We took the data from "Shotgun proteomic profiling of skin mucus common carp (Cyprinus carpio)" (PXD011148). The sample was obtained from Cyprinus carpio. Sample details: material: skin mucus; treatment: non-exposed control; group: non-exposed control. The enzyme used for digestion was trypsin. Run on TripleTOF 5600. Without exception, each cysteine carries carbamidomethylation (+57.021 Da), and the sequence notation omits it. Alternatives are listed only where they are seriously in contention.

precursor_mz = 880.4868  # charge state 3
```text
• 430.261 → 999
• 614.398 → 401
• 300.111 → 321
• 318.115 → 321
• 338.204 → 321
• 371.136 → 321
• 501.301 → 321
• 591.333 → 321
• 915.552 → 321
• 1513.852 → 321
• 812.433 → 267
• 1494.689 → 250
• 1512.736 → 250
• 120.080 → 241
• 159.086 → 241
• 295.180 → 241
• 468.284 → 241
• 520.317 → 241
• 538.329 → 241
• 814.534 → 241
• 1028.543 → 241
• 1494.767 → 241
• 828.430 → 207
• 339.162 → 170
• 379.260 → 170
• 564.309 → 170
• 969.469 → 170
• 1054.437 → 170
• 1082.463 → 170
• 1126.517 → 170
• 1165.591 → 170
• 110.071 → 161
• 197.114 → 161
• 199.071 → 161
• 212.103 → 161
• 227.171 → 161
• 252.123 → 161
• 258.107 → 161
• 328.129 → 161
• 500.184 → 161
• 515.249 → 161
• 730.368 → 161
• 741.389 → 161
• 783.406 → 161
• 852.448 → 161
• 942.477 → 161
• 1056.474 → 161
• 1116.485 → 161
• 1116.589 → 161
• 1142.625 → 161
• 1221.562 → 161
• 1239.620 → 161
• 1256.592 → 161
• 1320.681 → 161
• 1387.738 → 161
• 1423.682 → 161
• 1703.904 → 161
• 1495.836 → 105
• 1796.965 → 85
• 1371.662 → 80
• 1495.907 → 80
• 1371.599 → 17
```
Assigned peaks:
| m/z | ion |
|---|---|
| 430.261 | y4 |
| 501.301 | y5 +A |
| 614.398 | y6 +L |
| 915.552 | y9 +TSL |
| 1513.852 | y15 |
| 338.204 | b3 +(pyro)-QLL |
| 538.329 | b5 +VT |
| 1512.736 | b15 |
| 1495.836 | y15-18 |
| 1142.625 | y23-18^2+ |
| 520.317 | b5-18 |
| 852.448 | b9-18 |
| 1494.767 | b15-18 |
Interpretation: (pyro)-QLLVTASSSQKPSDSVLTSLLAPVSK
Confidence: 90%
Elemental formula: C116H199N29O40
Calculated mass: 2638.4429 Da
Intensity explained: 31%
Backbone bonds with an ion: 8 of 25
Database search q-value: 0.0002
Neutral mass: 2638.439 Da
Order not fixed by the main ion series: Q1-L3, V4-T5, A6-K11, P12-S15, V16-L17, T18-L20, P23-K26